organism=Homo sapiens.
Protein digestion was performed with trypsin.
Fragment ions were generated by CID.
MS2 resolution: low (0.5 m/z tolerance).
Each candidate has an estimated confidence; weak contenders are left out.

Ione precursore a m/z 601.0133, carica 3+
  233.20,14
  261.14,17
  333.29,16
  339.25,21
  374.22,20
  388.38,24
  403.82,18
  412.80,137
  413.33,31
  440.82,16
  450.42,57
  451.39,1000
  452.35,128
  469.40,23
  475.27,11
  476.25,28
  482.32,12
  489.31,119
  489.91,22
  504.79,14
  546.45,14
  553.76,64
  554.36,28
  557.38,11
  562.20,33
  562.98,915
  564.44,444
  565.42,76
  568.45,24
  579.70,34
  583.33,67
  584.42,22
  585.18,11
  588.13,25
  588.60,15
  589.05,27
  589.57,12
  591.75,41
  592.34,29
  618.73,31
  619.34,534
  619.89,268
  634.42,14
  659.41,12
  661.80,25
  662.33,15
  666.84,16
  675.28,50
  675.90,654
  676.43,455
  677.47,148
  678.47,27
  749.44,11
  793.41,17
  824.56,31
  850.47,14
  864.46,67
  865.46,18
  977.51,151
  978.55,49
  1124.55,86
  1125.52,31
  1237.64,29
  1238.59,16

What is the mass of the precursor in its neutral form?
Mass (neutral) 1800.018 Da, computed as (m/z − 1.00728) × 3.

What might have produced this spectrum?
[TMTpro]-NAEMARM[Oxidation]LLK[TMTpro]
P(correct): 95%

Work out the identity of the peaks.
y1 451.39 | b7++ 562.98 | b9++ 675.90 | b3 or b8++ 619.34 | y2 564.44 | b6 977.51 | y3 677.47 | y4++ 412.80 | y1 isotope 452.35 | b6++ 489.31 | b7 1124.55 | y2 isotope 565.42 | b7-H2O++ 553.76 | b6 isotope 978.55 | y7++ 591.75 | y4 824.56 | b7 isotope 1125.52 | b8 1237.64 | y3 isotope 678.47 | y3++ 339.25 | b8 isotope 1238.59